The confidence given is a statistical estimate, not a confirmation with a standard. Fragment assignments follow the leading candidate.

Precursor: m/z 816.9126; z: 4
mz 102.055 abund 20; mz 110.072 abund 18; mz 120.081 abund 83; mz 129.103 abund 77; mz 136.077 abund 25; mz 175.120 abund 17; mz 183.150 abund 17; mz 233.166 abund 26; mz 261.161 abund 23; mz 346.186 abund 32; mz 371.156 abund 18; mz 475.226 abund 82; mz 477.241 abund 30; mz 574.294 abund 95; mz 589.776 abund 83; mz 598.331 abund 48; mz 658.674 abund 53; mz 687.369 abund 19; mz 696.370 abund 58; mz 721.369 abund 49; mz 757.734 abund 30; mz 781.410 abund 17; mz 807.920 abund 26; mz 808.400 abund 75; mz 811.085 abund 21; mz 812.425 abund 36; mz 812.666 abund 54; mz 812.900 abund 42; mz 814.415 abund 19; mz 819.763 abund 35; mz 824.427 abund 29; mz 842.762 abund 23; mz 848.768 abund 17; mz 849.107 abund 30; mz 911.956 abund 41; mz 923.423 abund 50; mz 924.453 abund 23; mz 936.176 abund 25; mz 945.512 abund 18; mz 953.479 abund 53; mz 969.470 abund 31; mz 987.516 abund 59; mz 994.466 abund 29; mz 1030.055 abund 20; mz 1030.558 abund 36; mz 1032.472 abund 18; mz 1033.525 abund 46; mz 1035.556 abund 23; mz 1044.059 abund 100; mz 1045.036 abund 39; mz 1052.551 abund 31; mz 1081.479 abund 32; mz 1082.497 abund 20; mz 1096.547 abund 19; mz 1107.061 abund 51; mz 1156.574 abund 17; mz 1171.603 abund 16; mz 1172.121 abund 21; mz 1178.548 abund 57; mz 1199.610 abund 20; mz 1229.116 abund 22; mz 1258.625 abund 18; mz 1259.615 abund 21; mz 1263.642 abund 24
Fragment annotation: y1 175.120; y3 346.186; y4 475.226; y5 574.294; y6 721.369; y7 808.400; y8 923.423; y9 994.466; y10 1081.479; y11 1178.548; y11++ 589.776; y16++ 911.956; y17++ 969.470; y18++ 1033.525; y19++ 1107.061; y20++ 1156.574; y21+++ 814.415; b5 598.331; b7 824.427; b8 953.479; b8++ 477.241; b9 1052.551; b10 1199.610; b16++ 987.516; b16+++ 658.674; b17++ 1044.059; b17+++ 696.370; b19+++ 757.734; b20++ 1171.603; b20+++ 781.410; b21++ 1229.116; b21+++ 819.763; b22+++ 848.768; b17-NH3++ 1035.556; b22-H2O++ 1263.642; precursor-H2O++++ 812.425; precursor-NH3++++ 812.666; int PSAD 371.156; immonium E 102.055; immonium F 120.081; b22+++ isotope 849.107
Peptide: AREQLPEEVFKDVRFEIPSADSFVEGNR
Confidence: 99%
Alternative assignments: none found
Theoretical neutral mass: 3263.6211 Da
Bonds covered: 18 of 27
From protein: Translation initiation factor 2 subunit beta (eif2b, Q6M0H3)
Protein positions: 14-41
Protein's organism: Methanococcus maripaludis

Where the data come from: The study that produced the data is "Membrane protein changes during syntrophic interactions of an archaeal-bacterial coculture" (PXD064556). The study's record names Nitratidesulfovibrio vulgaris str. Hildenborough and Methanococcus maripaludis S2. Recorded for this sample: treatment: monoculture; material: whole cells; medium: CCMA medium, anaerobic, 37 °C; time: stationary phase. Digestion enzyme: trypsin. Fragmentation was carried out by HCD, with Orbitrap Exploris 480 as the instrument.